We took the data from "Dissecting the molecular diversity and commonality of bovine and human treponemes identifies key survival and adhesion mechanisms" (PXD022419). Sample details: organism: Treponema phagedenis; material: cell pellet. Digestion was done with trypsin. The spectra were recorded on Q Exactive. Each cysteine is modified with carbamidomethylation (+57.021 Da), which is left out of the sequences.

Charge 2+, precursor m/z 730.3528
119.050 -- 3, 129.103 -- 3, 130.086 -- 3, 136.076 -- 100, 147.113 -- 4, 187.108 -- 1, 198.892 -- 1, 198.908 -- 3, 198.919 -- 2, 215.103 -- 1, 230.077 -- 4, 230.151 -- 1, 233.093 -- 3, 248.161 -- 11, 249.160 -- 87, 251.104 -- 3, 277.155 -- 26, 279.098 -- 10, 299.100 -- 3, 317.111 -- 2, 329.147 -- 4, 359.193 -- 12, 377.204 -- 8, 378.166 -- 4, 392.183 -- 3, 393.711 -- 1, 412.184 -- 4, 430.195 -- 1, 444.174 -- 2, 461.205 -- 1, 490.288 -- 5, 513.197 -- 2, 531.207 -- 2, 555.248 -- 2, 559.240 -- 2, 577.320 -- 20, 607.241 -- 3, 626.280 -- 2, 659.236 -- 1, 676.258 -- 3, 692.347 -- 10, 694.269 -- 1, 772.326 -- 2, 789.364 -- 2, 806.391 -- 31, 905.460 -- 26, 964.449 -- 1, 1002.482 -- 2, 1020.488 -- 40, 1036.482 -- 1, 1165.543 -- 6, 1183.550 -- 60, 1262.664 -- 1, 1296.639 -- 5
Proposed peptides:
1) YLYDVNDSIETK [very high]
Calculated mass: 1458.6878 Da | Mass error: +2.2 ppm | Explained intensity: 93% | Protein: Formate--tetrahydrofolate ligase (fhs, A0A0B7GWW1) | Measured neutral mass: 1458.691 Da
Peak annotations: 129.103 y1-H2O, 130.086 y1-NH3, 136.076 imm(Y), 147.113 y1, 187.108 int(DV-CO), 215.103 int(DV), 230.077 int(ND), 230.151 y2-H2O, 248.161 y2, 249.160 a2, 251.104 int(YD-CO), 277.155 b2, 279.098 int(YD), 299.100 int(NDS-H2O), 317.111 int(NDS), 329.147 int(DVN), 359.193 y3-H2O, 377.204 y3, 378.166 int(YDV), 392.183 int(LYD), 430.195 int(NDSI), 444.174 int(DVND), 490.288 y4, 555.248 b4, 577.320 y5, 692.347 y6, 789.364 y7-NH3, 806.391 y7, 905.460 y8, 1002.482 y9-H2O, 1020.488 y9, 1165.543 y10-H2O, 1183.550 y10, 1296.639 y11